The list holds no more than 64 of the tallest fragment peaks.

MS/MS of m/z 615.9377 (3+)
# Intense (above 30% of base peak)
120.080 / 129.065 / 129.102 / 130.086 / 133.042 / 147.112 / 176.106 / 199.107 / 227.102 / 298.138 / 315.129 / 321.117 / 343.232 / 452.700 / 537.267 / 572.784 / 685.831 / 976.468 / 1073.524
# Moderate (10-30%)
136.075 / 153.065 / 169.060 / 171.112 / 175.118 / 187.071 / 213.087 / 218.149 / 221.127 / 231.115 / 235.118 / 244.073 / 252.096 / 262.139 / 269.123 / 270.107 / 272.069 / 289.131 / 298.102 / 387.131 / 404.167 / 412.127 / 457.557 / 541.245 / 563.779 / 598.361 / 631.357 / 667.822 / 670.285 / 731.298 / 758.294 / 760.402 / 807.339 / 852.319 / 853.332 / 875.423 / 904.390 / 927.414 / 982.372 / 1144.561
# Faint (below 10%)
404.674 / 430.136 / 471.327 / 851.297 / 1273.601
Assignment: EGT(fo)C(cam)PEAPTDEC(cam)KPVK
Match confidence: 85%
Close rivals: none close
PTMs: formylation on T3, carbamidomethylation on C4 and carbamidomethylation on C12
Elemental formula: C75H120N20O30S2
Monoisotopic mass: 1844.7921 Da
Precursor error: -0.4 ppm
Matched intensity: 47%
Cleavages seen: 12 of 15
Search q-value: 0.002
Taxon: Homo sapiens
Neutral mass: 1844.791 Da
Identified fragments: 1073.524 = y9, 298.138 = internal-PEA, 133.042 = Imm-C(cam), 537.267 = y9++, 685.831 = y12++, 129.102 = y1-H2O, 147.112 = y1, 343.232 = y3, 572.784 = y10++, 130.086 = y1-NH3, 976.468 = y8, 1144.561 = y10, 875.423 = y7, 169.060 = b2-H2O, 731.298 = internal-PTDEC(cam)K, 760.402 = y6, 187.071 = b2, 298.102 = b3-H2O, 387.131 = internal-T(fo)C(cam)P, 631.357 = y5, 852.319 = b8-H2O, 563.779 = y10-H2O++, 471.327 = y4, 1273.601 = y11

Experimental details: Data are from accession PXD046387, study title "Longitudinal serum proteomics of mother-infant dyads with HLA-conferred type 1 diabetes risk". Sample species: Homo sapiens. Sample conditions: material: cord blood serum; clinical group: HLA-conferred type 1 diabetes risk; time: birth. Protease: trypsin. Note that the data were acquired on Q Exactive HF with HCD fragmentation.